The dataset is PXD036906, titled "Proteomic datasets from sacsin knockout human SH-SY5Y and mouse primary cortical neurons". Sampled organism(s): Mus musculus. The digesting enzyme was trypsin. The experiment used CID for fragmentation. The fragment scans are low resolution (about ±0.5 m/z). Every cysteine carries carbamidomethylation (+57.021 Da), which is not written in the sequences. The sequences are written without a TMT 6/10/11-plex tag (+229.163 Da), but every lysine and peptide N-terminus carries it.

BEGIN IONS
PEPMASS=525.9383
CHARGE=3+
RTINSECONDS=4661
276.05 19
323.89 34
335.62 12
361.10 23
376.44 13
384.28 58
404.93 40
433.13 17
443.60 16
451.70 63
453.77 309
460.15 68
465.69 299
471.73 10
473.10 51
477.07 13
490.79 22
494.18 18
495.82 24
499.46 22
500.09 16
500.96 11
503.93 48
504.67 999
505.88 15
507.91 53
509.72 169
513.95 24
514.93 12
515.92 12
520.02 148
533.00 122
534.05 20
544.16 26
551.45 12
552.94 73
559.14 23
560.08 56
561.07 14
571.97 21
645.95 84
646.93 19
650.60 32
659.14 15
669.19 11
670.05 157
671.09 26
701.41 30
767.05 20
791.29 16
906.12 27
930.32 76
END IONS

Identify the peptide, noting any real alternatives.
MPPDPYLQETR (99%)

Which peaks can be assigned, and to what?
ion	m/z
b1	361.10
y7²⁺	453.77
b6²⁺	465.69
precursor-H2O³⁺	520.02
y4	533.00
y4+i	534.05
y5	645.95
y5+i	646.93
b9²⁺	650.60
b4	670.05
b4+i	671.09
b5	767.05
y7	906.12
b6	930.32

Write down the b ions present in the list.
b1, b4, b5, b6 and b9.

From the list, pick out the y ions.
y4, y5 and y7.